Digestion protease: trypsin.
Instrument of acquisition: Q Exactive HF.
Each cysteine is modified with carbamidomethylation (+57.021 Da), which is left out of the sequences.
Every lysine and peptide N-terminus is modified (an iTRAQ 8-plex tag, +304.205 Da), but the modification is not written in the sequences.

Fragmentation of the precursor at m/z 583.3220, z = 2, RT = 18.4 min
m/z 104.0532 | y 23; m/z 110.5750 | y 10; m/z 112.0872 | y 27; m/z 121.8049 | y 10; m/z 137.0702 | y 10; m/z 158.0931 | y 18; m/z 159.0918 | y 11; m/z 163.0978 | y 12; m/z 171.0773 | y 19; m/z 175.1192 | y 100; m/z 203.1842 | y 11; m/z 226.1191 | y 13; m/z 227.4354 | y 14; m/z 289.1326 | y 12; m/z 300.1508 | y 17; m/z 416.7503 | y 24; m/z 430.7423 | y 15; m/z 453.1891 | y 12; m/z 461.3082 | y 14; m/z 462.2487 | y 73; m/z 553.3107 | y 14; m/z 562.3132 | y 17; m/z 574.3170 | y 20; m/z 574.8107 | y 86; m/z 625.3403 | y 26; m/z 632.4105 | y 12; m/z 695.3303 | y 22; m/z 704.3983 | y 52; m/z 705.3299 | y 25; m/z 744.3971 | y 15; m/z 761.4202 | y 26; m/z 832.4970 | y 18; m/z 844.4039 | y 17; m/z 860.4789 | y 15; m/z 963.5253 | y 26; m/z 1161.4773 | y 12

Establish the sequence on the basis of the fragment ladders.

The precursor ion (m/z 583.3220, charge 2+) has a neutral mass of 1164.629 Da.

y ladder as read from the C-terminus, with water plus a proton (19.018) as the base:
y1 175.1192: +156.1014 = R
y 462.2487: +287.1295 = possibly M + R, or T + W
y 705.3299: +243.0812 = possibly D + Q, or E + N, or G + W
Between the last y ion and the whole peptide (MH+): 460.31 = R with the terminal +304.21

b-ion ladder, read starting at the N-terminus, from a single proton (1.007):
b1 461.3082: +460.3009 = R with the terminal +304.21
b 704.3983: +243.0901 = possibly D + Q, or E + N, or G + W
b 761.4202: +57.0219 = G
b 860.4789: +99.0587 = V
From the end of the b ladder to the whole peptide (MH+, less water): 287.15 = possibly M + R

Across the two ladders, b 860.4789 to the complement of y 175.1192: 131.05 = M

So far the sequence reads R[243.0901 Da]GVMR, with masses in place of the unread parts.

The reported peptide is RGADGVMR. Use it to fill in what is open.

GAD accounts for the 243.0901 gap (calc. 243.086).
Peptide mass: 1164.634 Da (calculated).

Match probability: 90%
Interpreted peaks:
y1 175.1192
p-NH3++ 574.8107
y4 462.2487
b4 704.3983
immonium R-NH3 112.0872
b5 761.4202
y7 705.3299
immonium M 104.0532
p-H2O++ 574.3170
y1-NH3 158.0931
b5-NH3 744.3971
b6 860.4789
b6++ 430.7423
b1 461.3082
y2-NH3 289.1326